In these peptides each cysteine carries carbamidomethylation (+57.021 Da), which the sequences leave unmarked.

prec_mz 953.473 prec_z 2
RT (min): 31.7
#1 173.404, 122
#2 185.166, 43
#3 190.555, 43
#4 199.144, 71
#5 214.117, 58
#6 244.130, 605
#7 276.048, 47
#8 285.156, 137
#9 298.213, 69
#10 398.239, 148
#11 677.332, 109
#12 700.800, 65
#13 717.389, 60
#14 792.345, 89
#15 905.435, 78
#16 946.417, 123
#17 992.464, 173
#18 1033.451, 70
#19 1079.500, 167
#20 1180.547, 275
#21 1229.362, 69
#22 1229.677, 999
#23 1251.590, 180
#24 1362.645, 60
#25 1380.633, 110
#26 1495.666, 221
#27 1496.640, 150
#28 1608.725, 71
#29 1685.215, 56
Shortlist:
  VVVLDEATSSLDSTNEAR - high, 99%
PTMs: none | Elemental formula: C78H132N22O33 | Explained intensity: 36% | Bonds covered: 11 of 17 | Protein's organism: Ferrimicrobium acidiphilum | Observed mass: 1904.931 Da | Residues the ladder does not order: S13-R18
Fragment matches:
199.144,b2
298.213,b3
677.332,y6
792.345,y7
905.435,y8
992.464,y9
1079.500,y10
1180.547,y11
1251.590,y12
1380.633,y13
1495.666,y14
1608.725,y15

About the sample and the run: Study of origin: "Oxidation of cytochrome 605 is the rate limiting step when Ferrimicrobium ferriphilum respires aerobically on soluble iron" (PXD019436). Derived from Ferrimicrobium acidiphilum DSM 19497. Recorded for this sample: strain: DSM 19497; material: cells. Cleavage enzyme: trypsin. Instrument = Orbitrap Fusion; fragmentation = HCD.